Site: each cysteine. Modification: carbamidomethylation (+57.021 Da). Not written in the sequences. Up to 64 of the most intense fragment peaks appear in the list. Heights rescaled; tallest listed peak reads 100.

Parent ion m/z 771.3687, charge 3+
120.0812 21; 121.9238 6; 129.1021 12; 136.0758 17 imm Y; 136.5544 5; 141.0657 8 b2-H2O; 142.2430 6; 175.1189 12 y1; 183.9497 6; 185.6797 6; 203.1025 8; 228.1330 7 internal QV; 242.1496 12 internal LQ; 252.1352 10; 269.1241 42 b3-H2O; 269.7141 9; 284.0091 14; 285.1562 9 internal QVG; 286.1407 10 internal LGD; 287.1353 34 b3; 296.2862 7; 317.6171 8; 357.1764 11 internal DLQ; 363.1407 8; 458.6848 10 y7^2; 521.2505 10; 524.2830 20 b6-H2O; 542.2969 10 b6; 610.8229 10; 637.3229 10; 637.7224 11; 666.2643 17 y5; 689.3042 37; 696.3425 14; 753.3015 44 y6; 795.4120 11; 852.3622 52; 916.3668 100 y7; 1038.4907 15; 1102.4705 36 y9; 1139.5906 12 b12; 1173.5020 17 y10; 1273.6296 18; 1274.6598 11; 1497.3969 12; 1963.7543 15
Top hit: GTQVGVALGDLQASVYSCMAQ(+0.98)R (prob. 90%)
Theoretical neutral mass: 2311.0937 Da | Intensity explained: 55% | Cleavages seen: 8 of 21 | Protein match: Sedoheptulokinase (SHPK, Q9UHJ6) | Position in protein: 250-271 | Organism: Homo sapiens | Order taken from the database: G1-Q3, V4-V6, A7-Q12, S14-V15, C18-Q21

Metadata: The analysed material came from Homo sapiens. Cleaved with trypsin. The experiment used HCD for fragmentation.